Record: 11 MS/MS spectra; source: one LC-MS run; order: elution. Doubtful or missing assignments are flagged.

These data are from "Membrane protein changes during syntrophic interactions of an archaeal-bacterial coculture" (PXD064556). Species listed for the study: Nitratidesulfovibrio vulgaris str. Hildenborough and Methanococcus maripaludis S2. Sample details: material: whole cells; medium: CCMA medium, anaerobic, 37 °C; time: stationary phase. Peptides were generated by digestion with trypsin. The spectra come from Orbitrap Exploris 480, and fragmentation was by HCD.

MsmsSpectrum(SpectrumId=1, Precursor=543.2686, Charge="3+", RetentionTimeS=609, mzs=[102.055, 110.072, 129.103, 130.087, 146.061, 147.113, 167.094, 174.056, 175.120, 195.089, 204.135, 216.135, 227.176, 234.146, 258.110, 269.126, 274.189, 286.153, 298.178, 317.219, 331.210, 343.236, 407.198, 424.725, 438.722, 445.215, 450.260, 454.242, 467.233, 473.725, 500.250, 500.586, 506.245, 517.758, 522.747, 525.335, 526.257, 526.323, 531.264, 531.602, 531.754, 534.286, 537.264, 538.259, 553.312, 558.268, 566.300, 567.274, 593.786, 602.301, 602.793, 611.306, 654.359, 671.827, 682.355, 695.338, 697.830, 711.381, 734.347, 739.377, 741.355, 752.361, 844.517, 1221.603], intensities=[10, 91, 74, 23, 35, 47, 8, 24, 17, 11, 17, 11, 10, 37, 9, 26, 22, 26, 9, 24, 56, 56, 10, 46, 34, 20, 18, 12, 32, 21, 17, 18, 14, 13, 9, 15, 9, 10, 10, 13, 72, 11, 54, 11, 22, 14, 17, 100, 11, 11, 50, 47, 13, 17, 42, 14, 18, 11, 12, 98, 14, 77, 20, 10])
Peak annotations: no assignments
Candidate peptides: unknown

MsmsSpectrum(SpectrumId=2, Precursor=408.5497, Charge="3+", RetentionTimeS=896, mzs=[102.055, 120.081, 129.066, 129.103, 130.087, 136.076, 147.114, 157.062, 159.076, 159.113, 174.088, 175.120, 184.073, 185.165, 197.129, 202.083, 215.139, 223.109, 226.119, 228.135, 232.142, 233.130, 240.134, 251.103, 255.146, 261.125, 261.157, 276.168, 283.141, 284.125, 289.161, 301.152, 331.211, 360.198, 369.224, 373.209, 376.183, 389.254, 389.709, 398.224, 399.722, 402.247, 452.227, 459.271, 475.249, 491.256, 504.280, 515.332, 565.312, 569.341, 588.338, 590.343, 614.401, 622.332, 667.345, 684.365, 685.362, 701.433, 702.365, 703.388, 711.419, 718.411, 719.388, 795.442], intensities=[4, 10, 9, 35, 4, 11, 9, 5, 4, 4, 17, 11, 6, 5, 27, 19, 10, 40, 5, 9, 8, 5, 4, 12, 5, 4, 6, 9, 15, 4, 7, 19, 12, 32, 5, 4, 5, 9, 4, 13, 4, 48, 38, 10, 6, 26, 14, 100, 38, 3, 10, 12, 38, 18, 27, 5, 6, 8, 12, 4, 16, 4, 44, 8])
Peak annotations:
175.120 → y1
276.168 → y2
389.254 → y3
504.280 → y4
667.345 → y5
795.442 → y6
398.224 → y6++
491.256 → y8++
389.709 → y6-NH3++
102.055 → a1
215.139 → a2
136.076 → imm. Y
Candidate peptides:
1. EIGEKYDITR [98%]
Mods: none
Protein's organism: Nitratidesulfovibrio vulgaris
Order taken from the database: E1-I2, G3-E4
Probably co-isolated: NSVLAVGR (2+, m/z 408.24): b2 202.083, y2 232.142, b3 301.152, y3 331.211, y4 402.247, y5 515.332, y6 614.401, y7 701.433

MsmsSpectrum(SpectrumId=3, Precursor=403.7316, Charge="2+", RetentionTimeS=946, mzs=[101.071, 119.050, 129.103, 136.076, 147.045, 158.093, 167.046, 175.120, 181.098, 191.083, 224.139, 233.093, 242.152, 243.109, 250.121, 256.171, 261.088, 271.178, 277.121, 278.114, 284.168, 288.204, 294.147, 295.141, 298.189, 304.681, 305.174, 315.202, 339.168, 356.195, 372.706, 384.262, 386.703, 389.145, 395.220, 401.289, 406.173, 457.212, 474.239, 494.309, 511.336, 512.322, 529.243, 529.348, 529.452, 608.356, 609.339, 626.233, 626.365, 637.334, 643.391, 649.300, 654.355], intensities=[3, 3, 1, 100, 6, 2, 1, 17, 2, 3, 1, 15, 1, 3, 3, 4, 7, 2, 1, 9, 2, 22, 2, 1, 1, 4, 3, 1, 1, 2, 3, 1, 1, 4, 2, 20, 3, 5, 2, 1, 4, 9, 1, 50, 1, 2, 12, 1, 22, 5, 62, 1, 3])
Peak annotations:
175.120 → y1
529.348 → y5
643.391 → y6
278.114 → b2
158.093 → y1-NH3
512.322 → y5-NH3
626.365 → y6-NH3
261.088 → b2-NH3
250.121 → a2
395.220 → p-NH3++
242.152 → internal-GLA
136.076 → imm. Y
Candidate peptides:
1. YNIGLAR [30%]

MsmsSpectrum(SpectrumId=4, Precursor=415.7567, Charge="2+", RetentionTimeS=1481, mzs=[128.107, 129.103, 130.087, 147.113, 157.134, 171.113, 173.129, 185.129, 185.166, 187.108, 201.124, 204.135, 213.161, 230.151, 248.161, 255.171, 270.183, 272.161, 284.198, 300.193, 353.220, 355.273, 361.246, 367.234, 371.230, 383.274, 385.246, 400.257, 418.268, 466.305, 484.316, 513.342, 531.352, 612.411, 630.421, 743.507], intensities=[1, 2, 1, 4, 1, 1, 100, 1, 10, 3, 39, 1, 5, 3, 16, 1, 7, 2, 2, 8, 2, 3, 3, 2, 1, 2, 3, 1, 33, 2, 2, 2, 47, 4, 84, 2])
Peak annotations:
147.113 → y1
248.161 → y2
361.246 → y3
418.268 → y4
531.352 → y5
129.103 → y1-H2O
130.087 → y1-NH3
230.151 → y2-H2O
400.257 → y4-H2O
201.124 → y4-NH3++
513.342 → y5-H2O
272.161 → a2
385.246 → a3
284.198 → internal-LGL
Candidate peptides:
1. K(ac)ELGLTK [95%]
Mods: acetylation on K1
Order taken from the database: K1-E2

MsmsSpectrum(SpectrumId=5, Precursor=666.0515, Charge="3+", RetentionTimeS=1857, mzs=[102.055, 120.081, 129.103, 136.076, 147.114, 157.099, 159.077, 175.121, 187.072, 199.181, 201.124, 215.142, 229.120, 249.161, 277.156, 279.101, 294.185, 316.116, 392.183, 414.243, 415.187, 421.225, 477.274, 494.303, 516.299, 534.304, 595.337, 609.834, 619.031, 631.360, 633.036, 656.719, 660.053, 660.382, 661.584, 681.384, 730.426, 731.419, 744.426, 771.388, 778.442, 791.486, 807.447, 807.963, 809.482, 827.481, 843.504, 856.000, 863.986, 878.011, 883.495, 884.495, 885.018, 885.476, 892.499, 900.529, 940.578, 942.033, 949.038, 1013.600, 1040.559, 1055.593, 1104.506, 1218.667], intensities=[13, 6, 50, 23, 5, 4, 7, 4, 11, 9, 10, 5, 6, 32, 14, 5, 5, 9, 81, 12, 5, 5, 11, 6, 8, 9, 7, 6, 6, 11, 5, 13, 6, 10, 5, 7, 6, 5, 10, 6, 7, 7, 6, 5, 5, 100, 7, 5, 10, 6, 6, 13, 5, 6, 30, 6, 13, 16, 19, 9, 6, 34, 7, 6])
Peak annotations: no assignments
Candidate peptides: unknown

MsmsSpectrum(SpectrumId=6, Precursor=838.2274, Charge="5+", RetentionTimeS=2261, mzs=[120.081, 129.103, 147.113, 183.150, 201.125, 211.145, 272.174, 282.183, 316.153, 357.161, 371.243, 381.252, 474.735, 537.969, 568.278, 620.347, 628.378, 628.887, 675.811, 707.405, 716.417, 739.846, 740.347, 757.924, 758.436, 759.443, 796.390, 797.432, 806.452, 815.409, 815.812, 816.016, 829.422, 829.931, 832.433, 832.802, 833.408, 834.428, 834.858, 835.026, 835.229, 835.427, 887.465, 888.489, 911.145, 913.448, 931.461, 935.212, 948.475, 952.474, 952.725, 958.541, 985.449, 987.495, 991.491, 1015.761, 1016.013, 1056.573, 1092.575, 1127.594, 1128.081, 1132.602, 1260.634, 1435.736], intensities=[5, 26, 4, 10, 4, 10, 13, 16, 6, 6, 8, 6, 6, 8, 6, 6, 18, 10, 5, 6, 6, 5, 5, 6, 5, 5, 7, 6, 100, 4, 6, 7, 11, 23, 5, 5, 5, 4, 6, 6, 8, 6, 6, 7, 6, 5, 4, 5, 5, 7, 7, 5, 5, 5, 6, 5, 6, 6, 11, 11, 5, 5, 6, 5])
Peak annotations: no assignments
Candidate peptides: no reliable match

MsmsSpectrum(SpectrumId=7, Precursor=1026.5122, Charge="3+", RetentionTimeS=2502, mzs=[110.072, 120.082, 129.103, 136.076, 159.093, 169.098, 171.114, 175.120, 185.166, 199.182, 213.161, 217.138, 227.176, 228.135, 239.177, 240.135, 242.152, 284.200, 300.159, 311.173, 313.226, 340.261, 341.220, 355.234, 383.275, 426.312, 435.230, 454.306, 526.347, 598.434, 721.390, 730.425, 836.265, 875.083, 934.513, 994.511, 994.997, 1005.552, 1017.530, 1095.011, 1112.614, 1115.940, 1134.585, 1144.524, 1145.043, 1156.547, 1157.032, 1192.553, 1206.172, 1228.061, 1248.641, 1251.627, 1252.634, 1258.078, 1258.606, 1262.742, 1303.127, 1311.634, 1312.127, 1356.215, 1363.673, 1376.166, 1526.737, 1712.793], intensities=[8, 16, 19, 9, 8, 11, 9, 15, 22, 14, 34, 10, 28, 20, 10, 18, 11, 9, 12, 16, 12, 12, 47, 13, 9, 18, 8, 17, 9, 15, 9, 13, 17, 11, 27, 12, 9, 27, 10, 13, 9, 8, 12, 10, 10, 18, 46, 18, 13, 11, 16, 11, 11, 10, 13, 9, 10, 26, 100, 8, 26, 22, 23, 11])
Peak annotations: no assignments
Candidate peptides: no confident match
Some peaks fit a peptide that may have been co-isolated: LIIWYDNEAGFTNQLVR (2+, m/z 1026.54): y1 175.120, b2 227.176, b3 340.261, y6 730.425, y8 934.513, y9 1005.552, y10 1134.585, y11 1248.641, y14 1712.793

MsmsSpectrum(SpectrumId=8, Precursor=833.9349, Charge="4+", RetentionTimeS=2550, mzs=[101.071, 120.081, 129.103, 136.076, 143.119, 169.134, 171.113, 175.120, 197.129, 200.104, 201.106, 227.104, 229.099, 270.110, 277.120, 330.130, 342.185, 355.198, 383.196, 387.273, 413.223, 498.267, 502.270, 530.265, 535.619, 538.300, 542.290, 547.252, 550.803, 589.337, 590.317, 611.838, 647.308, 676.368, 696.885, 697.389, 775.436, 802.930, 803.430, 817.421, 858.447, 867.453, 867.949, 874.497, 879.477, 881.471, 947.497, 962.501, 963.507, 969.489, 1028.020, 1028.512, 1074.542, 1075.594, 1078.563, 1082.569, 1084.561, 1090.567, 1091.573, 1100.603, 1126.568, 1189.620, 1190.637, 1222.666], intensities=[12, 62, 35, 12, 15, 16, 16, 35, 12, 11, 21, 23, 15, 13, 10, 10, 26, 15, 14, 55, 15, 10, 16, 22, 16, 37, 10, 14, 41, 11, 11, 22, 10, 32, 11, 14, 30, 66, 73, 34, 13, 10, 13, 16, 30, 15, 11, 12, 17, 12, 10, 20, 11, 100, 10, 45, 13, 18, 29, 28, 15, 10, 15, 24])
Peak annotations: no assignments
Candidate peptides: no reliable match

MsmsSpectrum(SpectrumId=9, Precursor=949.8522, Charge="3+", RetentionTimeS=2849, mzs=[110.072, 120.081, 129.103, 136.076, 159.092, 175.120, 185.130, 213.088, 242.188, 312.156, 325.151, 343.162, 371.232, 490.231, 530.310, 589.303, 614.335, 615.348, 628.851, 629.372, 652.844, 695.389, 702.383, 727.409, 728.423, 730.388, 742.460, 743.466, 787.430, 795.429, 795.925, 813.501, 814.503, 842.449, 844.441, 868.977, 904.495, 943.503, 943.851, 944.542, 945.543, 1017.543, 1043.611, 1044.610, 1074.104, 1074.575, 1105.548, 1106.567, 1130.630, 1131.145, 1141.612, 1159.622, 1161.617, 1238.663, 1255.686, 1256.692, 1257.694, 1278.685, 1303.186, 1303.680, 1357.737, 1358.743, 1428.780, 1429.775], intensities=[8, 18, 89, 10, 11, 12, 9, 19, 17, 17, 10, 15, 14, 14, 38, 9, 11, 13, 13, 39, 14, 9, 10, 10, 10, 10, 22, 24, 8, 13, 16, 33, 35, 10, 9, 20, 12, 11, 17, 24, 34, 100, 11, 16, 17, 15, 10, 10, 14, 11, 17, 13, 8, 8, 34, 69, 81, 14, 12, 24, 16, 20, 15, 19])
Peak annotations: no assignments
Candidate peptides: unidentified

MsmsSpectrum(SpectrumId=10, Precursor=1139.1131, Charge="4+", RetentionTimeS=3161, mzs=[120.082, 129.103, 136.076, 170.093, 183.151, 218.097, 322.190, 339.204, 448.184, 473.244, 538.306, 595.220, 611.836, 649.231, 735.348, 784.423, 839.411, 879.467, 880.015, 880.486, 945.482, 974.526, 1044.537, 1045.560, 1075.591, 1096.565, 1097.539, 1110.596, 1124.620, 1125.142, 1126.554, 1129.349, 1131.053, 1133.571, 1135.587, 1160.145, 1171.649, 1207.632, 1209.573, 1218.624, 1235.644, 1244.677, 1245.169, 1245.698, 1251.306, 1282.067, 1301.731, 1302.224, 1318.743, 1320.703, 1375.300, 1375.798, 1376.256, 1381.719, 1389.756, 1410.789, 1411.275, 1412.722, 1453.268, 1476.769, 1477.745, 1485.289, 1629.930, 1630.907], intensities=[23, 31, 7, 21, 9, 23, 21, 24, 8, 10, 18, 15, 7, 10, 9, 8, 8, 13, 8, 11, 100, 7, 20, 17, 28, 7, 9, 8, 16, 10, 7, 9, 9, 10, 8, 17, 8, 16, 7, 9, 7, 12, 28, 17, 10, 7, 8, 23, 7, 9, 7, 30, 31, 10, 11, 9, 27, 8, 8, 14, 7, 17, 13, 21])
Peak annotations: no assignments
Candidate peptides: unknown

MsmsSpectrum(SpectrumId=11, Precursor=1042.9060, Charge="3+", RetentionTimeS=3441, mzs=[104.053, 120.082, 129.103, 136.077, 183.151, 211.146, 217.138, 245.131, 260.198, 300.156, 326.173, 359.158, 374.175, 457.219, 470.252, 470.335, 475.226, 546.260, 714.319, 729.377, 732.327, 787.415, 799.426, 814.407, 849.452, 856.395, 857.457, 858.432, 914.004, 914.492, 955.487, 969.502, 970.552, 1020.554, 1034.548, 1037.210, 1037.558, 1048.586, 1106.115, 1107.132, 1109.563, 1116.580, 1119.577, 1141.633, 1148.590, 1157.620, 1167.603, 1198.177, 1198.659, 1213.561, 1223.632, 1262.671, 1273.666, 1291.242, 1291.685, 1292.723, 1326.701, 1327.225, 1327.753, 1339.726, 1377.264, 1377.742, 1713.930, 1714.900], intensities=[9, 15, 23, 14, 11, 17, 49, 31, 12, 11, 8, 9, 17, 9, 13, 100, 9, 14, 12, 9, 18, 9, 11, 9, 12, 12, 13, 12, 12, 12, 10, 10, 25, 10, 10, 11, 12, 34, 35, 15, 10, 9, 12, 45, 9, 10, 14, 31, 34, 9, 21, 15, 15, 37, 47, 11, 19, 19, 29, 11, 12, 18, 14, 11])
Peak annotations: no assignments
Candidate peptides: unknown